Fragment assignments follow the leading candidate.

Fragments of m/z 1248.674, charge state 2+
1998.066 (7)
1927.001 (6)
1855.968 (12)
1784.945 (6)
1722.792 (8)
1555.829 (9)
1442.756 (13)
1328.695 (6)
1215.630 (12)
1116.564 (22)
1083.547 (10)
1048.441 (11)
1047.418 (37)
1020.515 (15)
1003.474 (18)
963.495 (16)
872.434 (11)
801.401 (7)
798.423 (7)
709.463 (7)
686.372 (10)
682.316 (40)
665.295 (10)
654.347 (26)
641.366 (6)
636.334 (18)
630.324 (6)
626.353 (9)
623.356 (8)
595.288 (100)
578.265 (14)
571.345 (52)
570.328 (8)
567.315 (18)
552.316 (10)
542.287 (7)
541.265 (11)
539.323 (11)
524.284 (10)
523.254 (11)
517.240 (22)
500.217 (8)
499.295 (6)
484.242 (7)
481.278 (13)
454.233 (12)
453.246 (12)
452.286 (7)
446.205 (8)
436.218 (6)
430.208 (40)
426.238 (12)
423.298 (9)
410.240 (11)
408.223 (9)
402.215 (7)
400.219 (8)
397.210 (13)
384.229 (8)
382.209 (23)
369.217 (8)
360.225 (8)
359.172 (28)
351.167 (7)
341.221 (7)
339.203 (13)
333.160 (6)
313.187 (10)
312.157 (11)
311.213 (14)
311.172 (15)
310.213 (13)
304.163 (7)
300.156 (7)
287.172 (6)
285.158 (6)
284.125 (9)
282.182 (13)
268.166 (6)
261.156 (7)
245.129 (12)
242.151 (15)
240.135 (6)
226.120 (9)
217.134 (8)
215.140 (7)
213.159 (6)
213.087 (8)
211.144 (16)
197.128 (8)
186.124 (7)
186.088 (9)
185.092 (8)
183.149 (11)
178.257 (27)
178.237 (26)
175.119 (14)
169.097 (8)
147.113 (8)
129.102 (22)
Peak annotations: 147.113 = y_1, 571.345 = y_5, 686.372 = y_6, 801.401 = y_7, 872.434 = y_8, 1003.474 = y_9, 1116.564 = y_10, 1215.630 = y_11, 1328.695 = y_12, 1442.756 = y_13, 1555.829 = y_14, 1784.945 = y_16, 1855.968 = y_17, 1927.001 = y_18, 1998.066 = y_19, 242.151 = b_3, 313.187 = b_4, 400.219 = b_5, 499.295 = b_6, 570.328 = b_7, 641.366 = b_8, 129.102 = y_1-H2O, 382.209 = b_5-H2O, 481.278 = b_6-H2O, 552.316 = b_7-H2O, 623.356 = b_8-H2O, 312.157 = int. PDV, 341.221 = int. LNL
Peptide matches: {"AAVASVAAATQLNLVLMADDPDVLK": 0.99}
Monoisotopic mass: 2495.3305 Da
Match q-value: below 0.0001
Protein's organism: Moorella thermoacetica
Precursor neutral mass: 2495.333 Da
Order taken from the database: A1-V3, T10-Q11, P21-L24

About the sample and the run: The sample originates from Moorella thermoacetica ATCC 39073. Sample conditions: strain: ATCC 39073. Enzymatic digestion was performed using trypsin. The measurements used Orbitrap Fusion Lumos as the mass spectrometer and HCD for fragmentation.